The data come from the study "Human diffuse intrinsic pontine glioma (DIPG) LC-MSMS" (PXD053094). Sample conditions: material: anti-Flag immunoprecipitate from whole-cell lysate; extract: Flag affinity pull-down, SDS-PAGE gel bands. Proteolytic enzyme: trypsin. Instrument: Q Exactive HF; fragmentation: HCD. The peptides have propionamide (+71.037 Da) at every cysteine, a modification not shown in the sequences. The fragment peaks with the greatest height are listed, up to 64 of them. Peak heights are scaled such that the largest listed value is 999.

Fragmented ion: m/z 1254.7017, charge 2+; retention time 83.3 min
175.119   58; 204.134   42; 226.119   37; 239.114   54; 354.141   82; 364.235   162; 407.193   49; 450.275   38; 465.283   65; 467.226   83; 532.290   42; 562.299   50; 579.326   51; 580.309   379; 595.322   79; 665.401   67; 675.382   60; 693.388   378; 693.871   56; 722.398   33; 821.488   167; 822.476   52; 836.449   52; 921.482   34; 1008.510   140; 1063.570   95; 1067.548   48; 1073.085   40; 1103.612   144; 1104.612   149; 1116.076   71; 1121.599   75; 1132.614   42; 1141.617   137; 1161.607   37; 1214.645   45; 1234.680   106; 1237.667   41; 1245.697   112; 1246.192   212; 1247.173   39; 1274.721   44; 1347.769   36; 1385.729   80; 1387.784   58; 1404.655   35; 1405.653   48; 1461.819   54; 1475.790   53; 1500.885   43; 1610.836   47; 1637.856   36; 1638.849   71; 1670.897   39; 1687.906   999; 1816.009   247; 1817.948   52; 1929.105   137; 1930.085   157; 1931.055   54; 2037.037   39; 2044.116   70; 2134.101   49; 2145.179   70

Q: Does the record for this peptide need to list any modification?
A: No.

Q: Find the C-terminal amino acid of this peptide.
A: Arginine, R.

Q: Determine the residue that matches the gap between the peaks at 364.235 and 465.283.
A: The spacing comes out at 101.048. That corresponds to threonine (T), residue mass 101.048.

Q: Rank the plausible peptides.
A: IIHTDIKPENILLSVNEQYIR
Match probability: 99%
Alternative assignments: none

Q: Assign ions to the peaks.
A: 175.12: y1 +R | 579.33: y4 +QYI | 921.48: y7 +VNE | 1008.51: y8 +S | 1121.60: y9 +L | 1234.68: y10 +L | 1347.77: y11 +I | 1461.82: y12 +N | 1687.91: y14 +PE | 1816.01: y15 +K | 1929.11: y16 +I | 2044.12: y17 +D | 2145.18: y18 +T | 1073.09: y18^2+ | 1141.62: y19^2+ +H | 364.24: b3 +IIH | 465.28: b4 +T | 580.31: b5 +D | 693.39: b6 +I | 821.49: b7 +K | 1274.72: b11 | 1387.78: b12 +L | 1500.89: b13 +L | 1930.09: b17 | 722.40: y12-H2O^2+ | 1670.90: y14-NH3 | 1132.61: y19-H2O^2+ | 562.30: b5-H2O | 675.38: b6-H2O | 665.40: a6 | 1245.70: precursor-H2O^2+ | 1246.19: precursor-NH3^2+ | 239.11: HT internal | 354.14: HTD internal | 467.23: IHTD internal

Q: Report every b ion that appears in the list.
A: b3, b4, b5, b6, b7, b11, b12, b13 and b17.

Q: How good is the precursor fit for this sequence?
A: m/z calculated: 1254.6947. Resulting error: +5.6 ppm.

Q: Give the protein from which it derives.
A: SRSF protein kinase 1 (SRPK1, Q96SB4), residues 209 to 229.

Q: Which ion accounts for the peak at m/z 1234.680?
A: Peak m/z 1234.680 -> y10: the last 10 residues (LLSVNEQYIR), charge 1+.